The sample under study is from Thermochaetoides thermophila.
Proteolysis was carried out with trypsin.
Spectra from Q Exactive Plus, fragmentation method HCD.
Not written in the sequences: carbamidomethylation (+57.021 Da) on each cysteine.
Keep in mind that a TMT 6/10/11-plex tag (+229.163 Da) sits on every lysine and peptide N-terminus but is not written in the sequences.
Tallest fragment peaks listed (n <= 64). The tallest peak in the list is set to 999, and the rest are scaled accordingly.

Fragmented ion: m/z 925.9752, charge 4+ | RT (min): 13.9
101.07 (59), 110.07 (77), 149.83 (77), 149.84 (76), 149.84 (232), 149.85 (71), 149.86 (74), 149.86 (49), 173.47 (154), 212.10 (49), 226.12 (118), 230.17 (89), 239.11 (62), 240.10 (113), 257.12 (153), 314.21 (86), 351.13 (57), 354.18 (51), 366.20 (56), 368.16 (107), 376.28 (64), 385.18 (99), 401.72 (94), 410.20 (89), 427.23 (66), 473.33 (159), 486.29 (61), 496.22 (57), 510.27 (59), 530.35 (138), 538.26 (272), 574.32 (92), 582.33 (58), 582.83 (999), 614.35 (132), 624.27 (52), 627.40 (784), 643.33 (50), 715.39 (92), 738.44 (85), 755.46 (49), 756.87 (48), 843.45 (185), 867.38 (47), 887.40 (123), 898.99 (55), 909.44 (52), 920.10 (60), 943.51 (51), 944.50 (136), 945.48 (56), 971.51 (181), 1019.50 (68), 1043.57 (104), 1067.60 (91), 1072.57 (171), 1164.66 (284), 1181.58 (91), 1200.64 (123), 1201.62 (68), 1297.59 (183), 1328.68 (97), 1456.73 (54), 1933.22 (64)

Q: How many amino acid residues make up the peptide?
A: Residues: 28.

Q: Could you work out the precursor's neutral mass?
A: A neutral mass of 3699.872 Da follows from (m/z − 1.00728) × 4.

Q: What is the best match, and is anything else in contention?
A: QQQTQQTQQQQQQQQSQPQPPSQQPGPK, probability 0.99

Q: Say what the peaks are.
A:
mz,ion
582.83,y9²⁺
627.40,y4
1164.66,y9
538.26,int(PPSQQ)
843.45,b5
971.51,b6
473.33,y2
257.12,int(QQ)
530.35,y3
614.35,b3
226.12,int(QP)
385.18,int(QQQ)
1328.68,b9
574.32,y9-NH3²⁺
715.39,b4
1067.60,y8
230.17,cleaved tag
410.20,int(QPPS)
314.21,y4²⁺
738.44,y5-NH3
376.28,y1
486.29,b2
101.07,imm(Q)
1456.73,b10
943.51,a6
354.18,int(QPQ)
755.46,y5

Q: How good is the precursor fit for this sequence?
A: Theoretical m/z 925.9753; mass error -0.1 ppm.

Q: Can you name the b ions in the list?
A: b2, b3, b4, b5, b6, b9 and b10.

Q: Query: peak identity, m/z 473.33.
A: m/z: 473.33 | Ion: y2 | Description: the last 2 residues (PK), charge 1+

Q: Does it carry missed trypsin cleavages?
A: There are none.